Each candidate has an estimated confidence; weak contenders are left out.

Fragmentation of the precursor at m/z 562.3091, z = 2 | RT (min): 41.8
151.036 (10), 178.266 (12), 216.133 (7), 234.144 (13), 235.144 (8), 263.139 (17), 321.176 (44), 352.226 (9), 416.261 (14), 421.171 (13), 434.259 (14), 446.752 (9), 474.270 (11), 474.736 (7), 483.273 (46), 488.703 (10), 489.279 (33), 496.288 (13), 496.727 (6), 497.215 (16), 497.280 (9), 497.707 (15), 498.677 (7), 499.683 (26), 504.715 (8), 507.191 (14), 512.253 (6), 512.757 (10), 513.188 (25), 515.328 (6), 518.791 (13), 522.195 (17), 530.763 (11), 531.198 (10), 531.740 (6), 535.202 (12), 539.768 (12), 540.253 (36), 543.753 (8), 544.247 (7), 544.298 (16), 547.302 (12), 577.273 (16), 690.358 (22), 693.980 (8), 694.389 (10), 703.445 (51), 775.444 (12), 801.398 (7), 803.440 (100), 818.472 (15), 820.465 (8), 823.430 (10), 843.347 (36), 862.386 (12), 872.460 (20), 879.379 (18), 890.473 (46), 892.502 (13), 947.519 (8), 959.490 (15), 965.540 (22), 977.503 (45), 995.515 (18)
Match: SAFDRILSSK
Estimated probability: 0.99
Alternative assignments: none found
Modifications: none | Backbone bonds with an ion: 9 of 9 | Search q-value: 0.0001 | Protein match: ATP-dependent 6-phosphofructokinase, liver type (PFKL, P17858) | Organism: Homo sapiens | Order taken from the database: none
Peak identities:
- y_2-18, 216.133
- y_2, 234.144
- y_3, 321.176
- y_6(2+), 352.226
- b_4, 421.171
- y_4, 434.259
- y_8-18(2+), 474.270
- y_8(2+), 483.273
- y_9(2+), 518.791
- b_5, 577.273
- b_6, 690.358
- y_6, 703.445
- a_7, 775.444
- b_7, 803.440
- y_7, 818.472
- b_8-18, 872.460
- b_8, 890.473
- b_9-18, 959.490
- y_8, 965.540
- b_9, 977.503

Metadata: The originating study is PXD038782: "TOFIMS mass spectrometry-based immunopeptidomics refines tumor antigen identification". The biological source of the sample is Homo sapiens. Sample conditions: extract: HLA ligand immunoaffinity purification; method: Orbitrap Fusion Lumos DDA. Enzyme field: none; sample not digested. The experiment used CID for fragmentation.